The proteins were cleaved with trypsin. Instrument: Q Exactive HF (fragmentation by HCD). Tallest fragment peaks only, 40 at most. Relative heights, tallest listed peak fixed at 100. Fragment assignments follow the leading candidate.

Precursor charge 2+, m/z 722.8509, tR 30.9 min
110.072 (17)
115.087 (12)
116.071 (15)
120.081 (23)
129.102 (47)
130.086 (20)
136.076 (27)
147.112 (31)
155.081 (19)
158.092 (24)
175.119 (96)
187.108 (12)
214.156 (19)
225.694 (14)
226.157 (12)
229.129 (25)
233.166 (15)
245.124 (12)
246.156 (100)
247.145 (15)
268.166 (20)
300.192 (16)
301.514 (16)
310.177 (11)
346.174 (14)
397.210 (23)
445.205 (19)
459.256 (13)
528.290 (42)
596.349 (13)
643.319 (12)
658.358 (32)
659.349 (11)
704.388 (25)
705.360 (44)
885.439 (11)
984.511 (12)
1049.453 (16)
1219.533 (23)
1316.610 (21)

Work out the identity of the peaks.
{"147.11": "y1 +K", "310.18": "y2 +Y", "397.21": "y3 +S", "1049.45": "y9", "1219.53": "y11 +GL", "1316.61": "y12 +P", "226.16": "b2 +KP", "129.10": "y1-H2O", "130.09": "y1-NH3", "268.17": "int(PGL)", "120.08": "immonium F", "136.08": "immonium Y"}

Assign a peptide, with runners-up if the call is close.
KPGLFSESSDSYK
Estimated probability: 99%

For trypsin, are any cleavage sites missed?
No site was missed.

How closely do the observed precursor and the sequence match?
The deviation from the calculated m/z of 722.8514 is -0.6 ppm.